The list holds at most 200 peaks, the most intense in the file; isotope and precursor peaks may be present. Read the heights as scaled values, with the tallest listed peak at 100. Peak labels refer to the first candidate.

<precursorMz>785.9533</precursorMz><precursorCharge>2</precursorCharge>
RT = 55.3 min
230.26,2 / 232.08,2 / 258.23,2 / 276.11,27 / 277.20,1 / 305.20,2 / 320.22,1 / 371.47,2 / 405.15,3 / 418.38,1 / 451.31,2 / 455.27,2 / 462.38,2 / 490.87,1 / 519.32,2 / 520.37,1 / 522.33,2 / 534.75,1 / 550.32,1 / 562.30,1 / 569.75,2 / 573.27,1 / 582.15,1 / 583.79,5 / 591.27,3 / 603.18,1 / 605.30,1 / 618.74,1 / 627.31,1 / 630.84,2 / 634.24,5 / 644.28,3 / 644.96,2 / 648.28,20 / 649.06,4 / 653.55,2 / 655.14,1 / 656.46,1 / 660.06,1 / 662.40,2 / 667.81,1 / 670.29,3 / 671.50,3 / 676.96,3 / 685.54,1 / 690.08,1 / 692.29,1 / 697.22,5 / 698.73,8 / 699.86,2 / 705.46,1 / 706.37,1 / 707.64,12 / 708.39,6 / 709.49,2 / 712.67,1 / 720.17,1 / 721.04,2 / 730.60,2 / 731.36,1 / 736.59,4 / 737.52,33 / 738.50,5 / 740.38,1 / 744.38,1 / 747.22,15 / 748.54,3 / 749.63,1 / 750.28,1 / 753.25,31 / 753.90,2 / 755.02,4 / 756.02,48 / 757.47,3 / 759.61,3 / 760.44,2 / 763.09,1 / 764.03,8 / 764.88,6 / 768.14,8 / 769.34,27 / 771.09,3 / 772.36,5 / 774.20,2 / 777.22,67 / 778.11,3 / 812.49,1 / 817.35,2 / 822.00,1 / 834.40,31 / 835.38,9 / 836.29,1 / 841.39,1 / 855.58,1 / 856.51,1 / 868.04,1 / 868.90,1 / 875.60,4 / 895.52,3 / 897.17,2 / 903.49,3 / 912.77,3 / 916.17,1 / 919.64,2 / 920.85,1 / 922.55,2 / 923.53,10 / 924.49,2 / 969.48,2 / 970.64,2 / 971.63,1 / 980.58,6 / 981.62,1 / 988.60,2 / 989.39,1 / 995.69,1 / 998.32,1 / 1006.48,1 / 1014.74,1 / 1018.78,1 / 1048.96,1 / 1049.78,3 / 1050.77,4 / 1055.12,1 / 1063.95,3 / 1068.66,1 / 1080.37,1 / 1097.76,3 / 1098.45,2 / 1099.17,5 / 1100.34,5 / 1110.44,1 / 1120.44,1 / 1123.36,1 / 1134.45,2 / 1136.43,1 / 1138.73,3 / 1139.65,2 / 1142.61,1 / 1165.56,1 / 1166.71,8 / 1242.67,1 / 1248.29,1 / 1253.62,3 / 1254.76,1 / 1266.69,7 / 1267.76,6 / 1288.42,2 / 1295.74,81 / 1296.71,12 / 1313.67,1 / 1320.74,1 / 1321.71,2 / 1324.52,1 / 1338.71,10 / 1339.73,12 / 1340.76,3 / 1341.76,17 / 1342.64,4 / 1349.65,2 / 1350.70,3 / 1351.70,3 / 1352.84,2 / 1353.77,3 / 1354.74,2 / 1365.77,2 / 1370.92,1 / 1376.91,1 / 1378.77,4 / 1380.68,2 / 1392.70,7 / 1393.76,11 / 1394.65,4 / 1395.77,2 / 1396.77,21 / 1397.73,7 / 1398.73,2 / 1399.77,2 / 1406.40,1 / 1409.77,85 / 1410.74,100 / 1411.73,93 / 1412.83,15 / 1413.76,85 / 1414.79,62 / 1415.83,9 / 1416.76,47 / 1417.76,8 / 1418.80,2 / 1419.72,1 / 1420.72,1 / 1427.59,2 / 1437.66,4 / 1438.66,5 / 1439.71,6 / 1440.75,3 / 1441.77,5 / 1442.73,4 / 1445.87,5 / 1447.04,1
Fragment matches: 276.11 = y2+ | 405.15 = y3+ | 591.27 = y4+ | 648.28 = y5+ | 834.40 = y6+ | 737.52 = b1+ | 923.53 = b2+ | 980.58 = b3+ | 1166.71 = b4+ | 1295.74 = b5+ | 1396.77 = b6+ | 258.23 = y2-H2O+ | 1378.77 = b6-H2O+ | 895.52 = a2+ | 1138.73 = a4+ | 777.22 = parent-H2O++ | 738.50 = b1+ M+1 | 835.38 = y6+ M+1 | 924.49 = b2+ M+1 | 981.62 = b3+ M+1 | 1296.71 = b5+ M+1 | 1397.73 = b6+ M+1
Peptide: [TMTpro]-K[TMTpro]WGWETR
Certainty: 99%
Intensity explained: 25%
Precursor neutral mass: 1569.892 Da

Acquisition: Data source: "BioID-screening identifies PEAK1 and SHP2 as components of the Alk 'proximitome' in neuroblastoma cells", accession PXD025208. The sample was sourced from Homo sapiens. For digestion, trypsin was used. Instrument used: Orbitrap Fusion Lumos. Fragmentation used: CID. Low-resolution MS/MS; allow 0.5 m/z on fragment masses.